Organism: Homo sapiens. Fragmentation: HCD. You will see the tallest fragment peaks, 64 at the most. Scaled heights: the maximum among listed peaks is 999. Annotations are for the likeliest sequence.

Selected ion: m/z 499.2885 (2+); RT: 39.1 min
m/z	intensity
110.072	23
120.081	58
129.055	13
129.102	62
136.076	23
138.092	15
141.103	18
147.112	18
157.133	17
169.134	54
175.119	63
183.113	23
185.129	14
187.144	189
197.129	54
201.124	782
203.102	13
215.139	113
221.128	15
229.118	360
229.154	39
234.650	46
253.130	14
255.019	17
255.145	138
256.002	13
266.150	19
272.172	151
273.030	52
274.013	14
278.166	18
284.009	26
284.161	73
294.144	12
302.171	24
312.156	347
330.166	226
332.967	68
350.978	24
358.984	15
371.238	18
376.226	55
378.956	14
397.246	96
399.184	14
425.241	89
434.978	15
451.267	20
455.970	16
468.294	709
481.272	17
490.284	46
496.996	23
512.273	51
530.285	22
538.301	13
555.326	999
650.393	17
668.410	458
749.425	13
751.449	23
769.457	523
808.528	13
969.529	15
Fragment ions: y1 (175.119), y2 (272.172), y3 (371.238), y4 (468.294), y4(2+) (234.650), y5 (555.326), y5(2+) (278.166), y6 (668.410), y7 (769.457), b2 (229.118), b3 (330.166), b5 (530.285), y2-NH3 (255.145), y4-NH3 (451.267), y5-NH3 (538.301), y6-H2O (650.393), y7-H2O (751.449), y7-H2O(2+) (376.226), b3-H2O (312.156), b4-H2O (425.241), b5-H2O (512.273), a2 (201.124), a3 (302.171), parent-H2O(2+) (490.284), PV-CO internal (169.134), LT-CO internal (187.144), PV internal (197.129), LT internal (215.139), SPV-H2O internal (266.150), SPV internal (284.161), LSPV internal (397.246)
Best candidate: DLTLSPVPR
Confidence: firm
Alternatives: n/a
PTMs: none; Protein: Transcription factor Gibbin (AHDC1, Q5TGY3); Location: 1545-1553; Observed mass: 996.562 Da; Stretches of unproven order: D1-L2